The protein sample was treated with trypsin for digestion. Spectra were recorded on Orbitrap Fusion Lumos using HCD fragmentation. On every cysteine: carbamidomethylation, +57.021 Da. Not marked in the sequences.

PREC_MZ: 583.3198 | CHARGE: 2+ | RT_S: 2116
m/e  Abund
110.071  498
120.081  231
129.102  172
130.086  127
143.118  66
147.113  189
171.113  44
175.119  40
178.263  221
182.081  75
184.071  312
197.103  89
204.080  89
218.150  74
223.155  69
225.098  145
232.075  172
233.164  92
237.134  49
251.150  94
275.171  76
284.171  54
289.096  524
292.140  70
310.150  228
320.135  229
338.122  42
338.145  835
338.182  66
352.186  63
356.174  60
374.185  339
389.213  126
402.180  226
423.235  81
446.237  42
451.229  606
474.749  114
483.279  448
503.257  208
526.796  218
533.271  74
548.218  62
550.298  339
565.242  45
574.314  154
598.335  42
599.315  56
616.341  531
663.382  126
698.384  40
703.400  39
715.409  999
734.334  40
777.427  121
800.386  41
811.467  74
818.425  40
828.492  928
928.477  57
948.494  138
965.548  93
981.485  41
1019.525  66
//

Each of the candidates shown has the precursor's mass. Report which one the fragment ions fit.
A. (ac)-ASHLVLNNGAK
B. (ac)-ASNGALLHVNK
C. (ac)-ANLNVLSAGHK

Best fit: A
The counts of b and y ions that match are 20 for A, 5 for B and 4 for C.

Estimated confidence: very strong, 99%
Marked peaks:
y(7) 715.409
y(8) 828.492
b(3) 338.145
b(4) 451.229
y(6) 616.341
Imm-H 110.071
y(9)++ 483.279
b(5) 550.298
b(3)-H2O 320.135
a(3) 310.150
y(10)++ 526.796
y(5) 503.257
y(1) 147.113
y(1)-H2O 129.102
precursor-H2O++ 574.314
int(SH) 225.098
b(9) 948.494
y(1)-NH3 130.086
y(4) 389.213
b(6) 663.382
b(7) 777.427
b(9)++ 474.749
int(HL) 251.150
y(9) 965.548
int(SH-CO) 197.103
a(4) 423.235
y(3) 275.171
y(8)-NH3 811.467
y(2) 218.150
int(HL-CO) 223.155
int(SHL) 338.182
b(10) 1019.525
y(6)-NH3 599.315
b(8)++ 446.237
y(7)-NH3 698.384